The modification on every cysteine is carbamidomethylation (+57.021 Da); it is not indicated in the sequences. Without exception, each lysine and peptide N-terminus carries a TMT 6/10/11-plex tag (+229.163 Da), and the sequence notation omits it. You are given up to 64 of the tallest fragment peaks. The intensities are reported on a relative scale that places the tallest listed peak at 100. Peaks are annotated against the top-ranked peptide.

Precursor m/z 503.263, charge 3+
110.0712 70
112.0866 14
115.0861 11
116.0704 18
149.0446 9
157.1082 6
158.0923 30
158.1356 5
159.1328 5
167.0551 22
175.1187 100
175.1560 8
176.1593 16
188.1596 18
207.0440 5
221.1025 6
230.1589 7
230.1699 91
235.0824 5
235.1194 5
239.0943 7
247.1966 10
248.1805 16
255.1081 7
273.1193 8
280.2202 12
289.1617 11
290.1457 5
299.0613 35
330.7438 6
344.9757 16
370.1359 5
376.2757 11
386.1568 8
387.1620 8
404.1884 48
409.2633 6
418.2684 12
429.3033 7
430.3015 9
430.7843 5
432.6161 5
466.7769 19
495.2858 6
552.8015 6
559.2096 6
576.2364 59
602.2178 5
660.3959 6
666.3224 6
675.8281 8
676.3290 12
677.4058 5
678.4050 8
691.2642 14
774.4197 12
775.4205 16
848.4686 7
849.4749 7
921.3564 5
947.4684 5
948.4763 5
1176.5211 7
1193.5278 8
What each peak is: {"175.1187": "y(1)+", "290.1457": "y(2)+", "404.1884": "y(3)+", "576.2364": "y(5)+", "691.2642": "y(6)+", "921.3564": "y(8)+", "409.2633": "b(3)++", "466.7769": "b(4)++", "495.2858": "b(5)++", "552.8015": "b(6)++", "157.1082": "y(1)-H2O+", "158.0923": "y(1)-NH3+", "273.1193": "y(2)-NH3+", "387.1620": "y(3)-NH3+", "559.2096": "y(5)-NH3+", "112.0866": "imm R-NH3", "230.1699": "whole tag"}
Hits:
#1 KTEN(deam)GDNDR [high, 99%]
Mods: deamidation on N4; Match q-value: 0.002

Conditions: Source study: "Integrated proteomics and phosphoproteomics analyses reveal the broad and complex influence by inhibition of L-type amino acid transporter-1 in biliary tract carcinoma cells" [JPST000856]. Taxonomy: Homo sapiens. Sample conditions: strain: KKU-213; material: biliary tract cancer cells; extract: whole proteome. Proteins were digested with trypsin. For these measurements the instrument was Q Exactive.